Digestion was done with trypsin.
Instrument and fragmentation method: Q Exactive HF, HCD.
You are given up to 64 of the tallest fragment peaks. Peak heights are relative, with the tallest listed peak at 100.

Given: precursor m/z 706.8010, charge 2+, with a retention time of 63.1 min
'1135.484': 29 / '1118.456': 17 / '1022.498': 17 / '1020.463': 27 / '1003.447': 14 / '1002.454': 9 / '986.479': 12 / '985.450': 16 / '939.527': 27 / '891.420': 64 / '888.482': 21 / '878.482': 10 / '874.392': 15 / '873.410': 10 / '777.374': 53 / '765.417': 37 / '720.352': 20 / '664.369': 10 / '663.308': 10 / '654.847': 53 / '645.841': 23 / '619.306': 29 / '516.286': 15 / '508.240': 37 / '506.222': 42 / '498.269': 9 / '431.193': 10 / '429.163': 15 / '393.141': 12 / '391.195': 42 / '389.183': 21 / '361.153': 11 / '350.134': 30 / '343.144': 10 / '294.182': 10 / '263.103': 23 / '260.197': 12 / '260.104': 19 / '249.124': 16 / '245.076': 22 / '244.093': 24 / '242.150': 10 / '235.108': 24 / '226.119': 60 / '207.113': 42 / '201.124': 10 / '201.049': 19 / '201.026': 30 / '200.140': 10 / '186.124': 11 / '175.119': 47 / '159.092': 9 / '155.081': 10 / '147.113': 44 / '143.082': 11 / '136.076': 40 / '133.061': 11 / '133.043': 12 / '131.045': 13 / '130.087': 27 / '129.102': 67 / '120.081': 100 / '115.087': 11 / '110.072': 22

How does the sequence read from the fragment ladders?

The neutral mass is 1411.587 Da for the 2+ precursor at m/z 706.8010.

y-ion ladder, read starting at the C-terminus, from H2O plus a proton (19.018):
y1 175.119: +156.101 = R
y3 391.195: +216.076 = a gap that fits D + T, or E + S (order open)
y4 506.222: +115.027 = D
y5 619.306: +113.084 = L/I
y6 720.352: +101.046 = T
y7 777.374: +57.022 = G
y8 891.420: +114.046 = N
y9 1020.463: +129.043 = E
y10 1135.484: +115.021 = D
Final y -> MH+: 277.11 = a gap that fits N + Y (order open)

With a proton (1.007) as the starting point, the b ladder from the N-terminus reads:
b1 131.045: +130.038 = S with the terminal +43.01
b3 393.141: +262.096 = a gap that fits D + F, or M + M (order open)

The complement of y 1135.484 lies 147.07 from b 131.045: F

What the steps support is (carb)-SFDENGTLD<gap 216.076>R; they leave the rest open. I and L are not distinguished.

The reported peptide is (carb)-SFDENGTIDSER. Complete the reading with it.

Gap 216.076 -> SE (216.075)
The whole peptide comes to 1411.585 Da, against 1411.587 measured.

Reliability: probable
Peak identities:
ion	m/z
Imm-F	120.081
y8	891.420
y7	777.374
y1	175.119
y3	391.195
y4	506.222
y5	619.306
y10	1135.484
y9	1020.463
y6	720.352
b2-H2O	260.104
y10-NH3	1118.456
y8-NH3	874.392
b1	131.045
b3	393.141
y8-H2O	873.410
y9-H2O	1002.454